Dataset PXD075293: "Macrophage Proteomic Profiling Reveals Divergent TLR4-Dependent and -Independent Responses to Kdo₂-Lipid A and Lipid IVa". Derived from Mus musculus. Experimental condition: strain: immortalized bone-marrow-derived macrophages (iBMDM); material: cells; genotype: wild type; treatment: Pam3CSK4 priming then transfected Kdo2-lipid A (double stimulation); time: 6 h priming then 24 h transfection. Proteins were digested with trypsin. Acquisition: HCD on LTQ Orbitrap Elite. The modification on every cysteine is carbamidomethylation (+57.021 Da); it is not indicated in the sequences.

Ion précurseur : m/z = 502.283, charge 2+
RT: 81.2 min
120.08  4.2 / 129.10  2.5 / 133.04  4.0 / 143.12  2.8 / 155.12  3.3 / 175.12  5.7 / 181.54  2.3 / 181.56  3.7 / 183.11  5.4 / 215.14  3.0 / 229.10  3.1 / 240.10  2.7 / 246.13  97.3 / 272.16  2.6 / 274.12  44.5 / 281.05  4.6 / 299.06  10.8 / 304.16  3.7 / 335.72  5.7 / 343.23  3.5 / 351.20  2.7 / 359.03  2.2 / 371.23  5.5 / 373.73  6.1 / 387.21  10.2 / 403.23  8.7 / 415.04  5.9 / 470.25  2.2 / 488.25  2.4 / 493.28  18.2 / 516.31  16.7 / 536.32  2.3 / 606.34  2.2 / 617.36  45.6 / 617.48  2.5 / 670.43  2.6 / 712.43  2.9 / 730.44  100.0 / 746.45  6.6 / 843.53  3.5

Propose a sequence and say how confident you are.
CILTLVER
Confidence: 99%

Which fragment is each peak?
133.04 a1
175.12 y1
215.14 int LT
246.13 a2
274.12 b2
304.16 y2
387.21 b3
403.23 y3
470.25 b4-H2O
488.25 b4
493.28 prec-H2O²⁺
516.31 y4
617.36 y5
712.43 y6-H2O
730.44 y6
843.53 y7